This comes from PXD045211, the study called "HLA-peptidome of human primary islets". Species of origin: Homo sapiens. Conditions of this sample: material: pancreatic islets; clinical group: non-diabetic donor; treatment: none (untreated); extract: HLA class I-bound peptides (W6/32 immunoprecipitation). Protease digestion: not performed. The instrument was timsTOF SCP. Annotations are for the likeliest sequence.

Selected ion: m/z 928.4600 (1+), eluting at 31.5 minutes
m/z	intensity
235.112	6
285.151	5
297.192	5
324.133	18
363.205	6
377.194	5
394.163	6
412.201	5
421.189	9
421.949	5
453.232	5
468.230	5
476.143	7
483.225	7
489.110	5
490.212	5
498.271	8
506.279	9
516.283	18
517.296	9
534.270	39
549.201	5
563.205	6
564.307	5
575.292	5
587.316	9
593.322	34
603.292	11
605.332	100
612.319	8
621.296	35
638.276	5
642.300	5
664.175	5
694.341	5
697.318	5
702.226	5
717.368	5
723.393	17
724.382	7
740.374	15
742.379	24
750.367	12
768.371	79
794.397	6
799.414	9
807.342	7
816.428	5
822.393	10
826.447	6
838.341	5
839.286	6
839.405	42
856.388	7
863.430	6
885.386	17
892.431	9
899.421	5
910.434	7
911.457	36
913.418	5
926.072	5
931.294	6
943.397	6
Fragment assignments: 605.332: y6+; 742.379: y7+; 324.133: b3+; 421.189: b4+; 534.270: b5+; 621.296: b6+; 768.371: b7+; 839.405: b8+; 377.194: y4-H2O+; 587.316: y6-H2O+; 724.382: y7-H2O+; 603.292: b6-H2O+; 750.367: b7-H2O+; 506.279: a5+; 740.374: a7+; 910.434: precursor-H2O+; 235.112: int(SF); 516.283: int(PLSFA)
Best hit: GEHPLSFAA
Conf.: high, 99%
Chemical formula: C42H61N11O13; Theoretical neutral mass: 927.4450 Da; Mass error: +8.3 ppm; Share of listed intensity explained: 56%; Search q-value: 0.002; Measured neutral mass: 927.453 Da